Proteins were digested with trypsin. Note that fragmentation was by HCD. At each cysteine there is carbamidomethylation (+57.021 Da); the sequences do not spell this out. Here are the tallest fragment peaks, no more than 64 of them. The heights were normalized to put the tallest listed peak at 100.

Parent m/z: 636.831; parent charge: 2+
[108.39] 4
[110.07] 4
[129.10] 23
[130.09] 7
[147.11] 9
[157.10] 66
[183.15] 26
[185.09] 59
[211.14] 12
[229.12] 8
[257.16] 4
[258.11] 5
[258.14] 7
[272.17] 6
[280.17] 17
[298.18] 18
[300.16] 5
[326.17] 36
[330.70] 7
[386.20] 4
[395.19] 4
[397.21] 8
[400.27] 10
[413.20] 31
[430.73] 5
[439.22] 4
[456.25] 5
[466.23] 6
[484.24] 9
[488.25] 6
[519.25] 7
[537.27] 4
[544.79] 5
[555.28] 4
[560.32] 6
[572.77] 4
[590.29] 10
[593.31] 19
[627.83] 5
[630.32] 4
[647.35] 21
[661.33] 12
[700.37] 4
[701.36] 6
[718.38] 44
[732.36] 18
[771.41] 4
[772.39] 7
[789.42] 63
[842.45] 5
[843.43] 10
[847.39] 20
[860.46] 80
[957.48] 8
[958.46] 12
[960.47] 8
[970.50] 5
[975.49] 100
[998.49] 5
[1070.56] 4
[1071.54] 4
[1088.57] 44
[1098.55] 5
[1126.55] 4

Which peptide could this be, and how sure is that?
SPLDAAASREQK (confidence 99%)

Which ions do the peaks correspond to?
129.10: y1-H2O, 130.09: y1-NH3, 147.11: y1, 157.10: a2, 183.15: PL-CO internal, 185.09: b2, 211.14: PL internal, 229.12: LD internal, 257.16: y2-H2O, 258.11: EQ internal, 258.14: y2-NH3, 280.17: b3-H2O, 298.18: b3, 300.16: LDA internal, 326.17: PLD internal, 386.20: y3-H2O, 395.19: b4-H2O, 397.21: PLDA internal, 413.20: b4, 430.73: y8(2+), 456.25: a5, 466.23: b5-H2O, 484.24: b5, 488.25: y9(2+), 537.27: b6-H2O, 544.79: y10(2+), 555.28: b6, 560.32: y4, 593.31: y11(2+), 627.83: p-H2O(2+), 630.32: y5-NH3, 647.35: y5, 700.37: y6-H2O, 701.36: y6-NH3, 718.38: y6, 771.41: y7-H2O, 772.39: y7-NH3, 789.42: y7, 842.45: y8-H2O, 843.43: y8-NH3, 860.46: y8, 957.48: y9-H2O, 958.46: y9-NH3, 970.50: a10, 975.49: y9, 998.49: b10, 1070.56: y10-H2O, 1071.54: y10-NH3, 1088.57: y10, 1098.55: a11, 1126.55: b11

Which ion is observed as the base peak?
The peak at m/z 975.49 is y9: the last 9 residues (DAAASREQK), charge 1+.

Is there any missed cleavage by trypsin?
1 found, after R9.

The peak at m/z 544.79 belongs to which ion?
m/z 544.79 is labelled y10(2+), which refers to the last 10 residues (LDAAASREQK), charge 2+.